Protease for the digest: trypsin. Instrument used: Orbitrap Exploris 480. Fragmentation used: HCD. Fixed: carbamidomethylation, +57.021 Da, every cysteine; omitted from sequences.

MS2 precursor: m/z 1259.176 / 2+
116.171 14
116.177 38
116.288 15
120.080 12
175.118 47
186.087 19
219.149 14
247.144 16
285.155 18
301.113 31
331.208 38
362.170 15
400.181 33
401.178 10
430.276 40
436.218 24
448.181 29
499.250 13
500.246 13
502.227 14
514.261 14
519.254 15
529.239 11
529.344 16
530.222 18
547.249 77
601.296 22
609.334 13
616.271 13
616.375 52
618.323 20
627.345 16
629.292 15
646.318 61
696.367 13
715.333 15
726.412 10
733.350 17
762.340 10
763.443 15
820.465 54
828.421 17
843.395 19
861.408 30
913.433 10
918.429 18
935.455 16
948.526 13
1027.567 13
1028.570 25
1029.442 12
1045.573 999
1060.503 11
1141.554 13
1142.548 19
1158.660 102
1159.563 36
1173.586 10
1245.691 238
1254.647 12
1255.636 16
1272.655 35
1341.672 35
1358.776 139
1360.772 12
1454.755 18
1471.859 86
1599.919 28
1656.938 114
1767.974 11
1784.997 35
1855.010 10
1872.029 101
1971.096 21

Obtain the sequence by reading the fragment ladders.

Precursor at m/z 1259.176 and 2+, hence neutral mass 2516.337 Da.

y ladder from the C-terminus, baseline water + proton = 19.018:
y1 175.118: +156.100 = R
y? 331.208: +156.090 = a gap that may be R, or G + V (this step gives no order)
y? 430.276: +99.068 = V
y? 529.344: +99.068 = V
y? 616.375: +87.031 = S
y? 763.443: +147.068 = F
y? 820.465: +57.022 = G
y? 948.526: +128.061 = Q
y? 1045.573: +97.047 = P
y? 1158.660: +113.087 = L/I
y? 1245.691: +87.031 = S
y? 1358.776: +113.085 = L/I
y? 1471.859: +113.083 = L/I
y? 1599.919: +128.060 = Q
y? 1656.938: +57.019 = G
y? 1784.997: +128.059 = Q
y? 1872.029: +87.032 = S
y? 1971.096: +99.067 = V
Remaining mass between the last y ion and MH+: 546.25 = a gap, left open

b series, N-terminal end first, starting from the mass of a proton (1.007):
b2 247.144: +246.137 = a gap that may be F + V (this step gives no order)
b3 362.170: +115.026 = D
b5 547.249: +185.079 = a gap that may be A + N, or G + Q (this step gives no order)
b6 646.318: +99.069 = V
b7 733.350: +87.032 = S
b8 861.408: +128.058 = Q
b9 918.429: +57.021 = G
b11 1159.563: +241.134 = a gap that may be L/I + Q (this step gives no order)
b12 1272.655: +113.092 = L/I

So far the sequence reads <246.137>D<185.079>VSQGQLLSLPQGFSVV<156.090>R, with masses in place of the unread parts. Read L as L or I.

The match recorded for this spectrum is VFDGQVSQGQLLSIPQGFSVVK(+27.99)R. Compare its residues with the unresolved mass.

246.137 = VF (calculated 246.137)
185.079 = GQ (calculated 185.080)
156.090 = K(+27.99) (calculated 156.090)
Total: 2516.339 Da calculated, 2516.337 Da from the precursor.

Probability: 0.90
Matched peaks: F immonium 120.080, y1 175.118, internal GQ 186.087, a2 219.149, b2 247.144, internal GQV 285.155, internal DGQ 301.113, y2 331.208, b3 362.170, internal DGQV 400.181, b4-18 401.178, y3 430.276, internal FDGQ 448.181, a5 519.254, b5-18 529.239, y4 529.344, b5-17 530.222, b5 547.249, y5 616.375, a6 618.323, b6-17 629.292, b6 646.318, b7-18 715.333, b7 733.350, y6 763.443, y7 820.465, b8-18 843.395, b8 861.408, b9 918.429, y8 948.526, y9-18 1027.567, y9 1045.573, b11-18 1141.554, b11-17 1142.548, y10 1158.660, b11 1159.563, y11 1245.691, b12-18 1254.647, b12-17 1255.636, b12 1272.655, b13-18 1341.672, y12 1358.776, b14-18 1454.755, y13 1471.859, y14 1599.919, y15 1656.938, y16-17 1767.974, y16 1784.997, y17-17 1855.010, y17 1872.029, y18 1971.096